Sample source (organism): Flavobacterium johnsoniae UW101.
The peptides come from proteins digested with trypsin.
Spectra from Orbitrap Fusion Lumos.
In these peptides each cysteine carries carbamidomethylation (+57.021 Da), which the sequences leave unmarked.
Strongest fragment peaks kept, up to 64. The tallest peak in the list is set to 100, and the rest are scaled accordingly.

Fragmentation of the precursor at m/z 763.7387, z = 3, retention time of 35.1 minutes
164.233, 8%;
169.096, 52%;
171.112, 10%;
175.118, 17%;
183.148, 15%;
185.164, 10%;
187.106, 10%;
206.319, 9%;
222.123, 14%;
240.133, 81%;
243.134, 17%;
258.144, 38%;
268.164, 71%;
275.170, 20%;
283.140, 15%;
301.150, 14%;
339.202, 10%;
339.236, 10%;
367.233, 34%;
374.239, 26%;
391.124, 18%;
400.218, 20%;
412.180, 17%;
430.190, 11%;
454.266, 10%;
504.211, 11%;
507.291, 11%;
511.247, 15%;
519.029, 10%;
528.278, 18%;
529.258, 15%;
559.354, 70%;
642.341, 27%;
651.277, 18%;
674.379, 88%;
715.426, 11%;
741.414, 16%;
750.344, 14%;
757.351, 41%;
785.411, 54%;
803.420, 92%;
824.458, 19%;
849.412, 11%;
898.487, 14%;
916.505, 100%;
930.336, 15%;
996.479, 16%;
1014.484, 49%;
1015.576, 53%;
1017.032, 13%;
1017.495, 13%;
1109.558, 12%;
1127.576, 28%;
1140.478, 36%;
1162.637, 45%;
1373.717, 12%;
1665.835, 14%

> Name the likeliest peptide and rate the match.
- EKPAVVSGMDLFVIEN(deam)GKVQK, high

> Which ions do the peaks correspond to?
916.505 is y8; 803.420 is y7; 674.379 is y6; 240.133 is b2-H2O; 268.164 is int(PAV); 559.354 is y5; 785.411 is y7-H2O; 1015.576 is y9; 169.096 is b3-H2O²⁺; 1014.484 is b10; 1162.637 is y10; 258.144 is b2; 367.233 is int(PAVV); 1127.576 is b11; 374.239 is y3; 275.170 is y2; 400.218 is int(N(deam)GKV); 391.124 is int(SGMD); 243.134 is int(IE); 996.479 is b10-H2O; 1665.835 is y15; 301.150 is int(N(deam)GK); 898.487 is y8-H2O; 1109.558 is b11-H2O; 1373.717 is b13; 430.190 is int(EN(deam)GK); 507.291 is b5-H2O; 187.106 is int(VS); 171.112 is int(AV); 454.266 is int(PAVVS)

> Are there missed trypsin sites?
1 altogether: after K18.